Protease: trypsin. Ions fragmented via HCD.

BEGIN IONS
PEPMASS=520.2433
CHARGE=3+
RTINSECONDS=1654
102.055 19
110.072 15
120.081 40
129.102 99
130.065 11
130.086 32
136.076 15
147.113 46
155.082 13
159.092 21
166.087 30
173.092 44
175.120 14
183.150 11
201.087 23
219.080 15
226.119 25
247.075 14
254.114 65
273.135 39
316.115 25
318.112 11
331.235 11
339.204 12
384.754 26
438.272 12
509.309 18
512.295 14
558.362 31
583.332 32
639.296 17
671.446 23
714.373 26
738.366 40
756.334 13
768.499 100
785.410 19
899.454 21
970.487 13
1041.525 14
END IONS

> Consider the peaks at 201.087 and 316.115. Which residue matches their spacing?
Subtraction gives 115.028, which matches the residue mass of aspartate (D) (115.027).

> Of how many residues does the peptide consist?
15 residues.

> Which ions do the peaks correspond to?
imm(E) at 102.055, imm(H) at 110.072, a2 at 173.092, y1 at 175.120, b2 at 201.087, b3 at 316.115, int(DMA) at 318.112, y4 at 512.295, y5 at 583.332, y6 at 714.373, y7 at 785.410, y8 at 899.454, y9 at 970.487, y10 at 1041.525

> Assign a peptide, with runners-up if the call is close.
AEDMAAANAMASHLR
P(correct): 99%

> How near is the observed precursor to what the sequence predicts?
The calculated m/z is 520.2415, so the error is +3.4 ppm.

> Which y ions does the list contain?
y1, y4, y5, y6, y7, y8, y9 and y10.